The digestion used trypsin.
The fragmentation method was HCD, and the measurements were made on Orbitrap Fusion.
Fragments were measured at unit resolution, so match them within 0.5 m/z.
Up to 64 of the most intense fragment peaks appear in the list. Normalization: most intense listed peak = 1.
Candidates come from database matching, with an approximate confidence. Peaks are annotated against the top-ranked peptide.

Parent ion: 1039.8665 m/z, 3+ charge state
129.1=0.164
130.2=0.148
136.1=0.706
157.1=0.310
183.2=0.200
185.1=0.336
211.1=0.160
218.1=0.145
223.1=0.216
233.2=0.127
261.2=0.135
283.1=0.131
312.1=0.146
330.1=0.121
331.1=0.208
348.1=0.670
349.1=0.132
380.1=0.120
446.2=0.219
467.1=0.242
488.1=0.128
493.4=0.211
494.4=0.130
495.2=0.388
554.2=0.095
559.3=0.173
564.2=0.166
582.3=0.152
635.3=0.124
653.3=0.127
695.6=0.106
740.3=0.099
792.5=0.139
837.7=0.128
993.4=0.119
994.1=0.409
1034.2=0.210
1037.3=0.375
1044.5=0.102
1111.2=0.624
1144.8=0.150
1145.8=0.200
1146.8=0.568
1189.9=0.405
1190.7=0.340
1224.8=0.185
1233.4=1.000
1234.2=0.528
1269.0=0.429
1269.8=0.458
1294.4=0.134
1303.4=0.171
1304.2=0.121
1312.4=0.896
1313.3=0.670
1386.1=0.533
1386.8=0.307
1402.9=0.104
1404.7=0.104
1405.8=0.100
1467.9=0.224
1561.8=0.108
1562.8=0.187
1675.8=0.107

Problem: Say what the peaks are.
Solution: 218.1 is y2+ +AK; 331.1 is y3+ +L; 446.2 is y4+ +D; 559.3 is y5+ +I; 1144.8 is y10+; 1561.8 is y14+; 837.7 is y15++ +L; 993.4 is y18++ +PTI; 1037.3 is y19++ +S; 1189.9 is y22++ +SAF; 1233.4 is y23++ +S; 1269.0 is y24++ +A; 1312.4 is y25++ +S; 1386.1 is y26++ +F; 185.1 is b2+ +SP; 348.1 is b3+ +Y; 495.2 is b4+ +F; 582.3 is b5+ +S; 653.3 is b6+ +A; 740.3 is b7+ +S; 129.1 is y1-H2O+; 330.1 is b3-H2O+; 564.2 is b5-H2O+; 635.3 is b6-H2O+; 157.1 is a2+; 467.1 is a4+; 554.2 is a5+; 1034.2 is precursor-H2O+++; 136.1 is imm Y

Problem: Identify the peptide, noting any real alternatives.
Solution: {"SPYFSASSAFSPTILSSDKETIEIIDLAK": "99%"}

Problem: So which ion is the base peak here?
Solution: The ion at m/z 1233.4 is y23++, corresponding to the last 23 residues (SSAFSPTILSSDKETIEIIDLAK), charge 2+.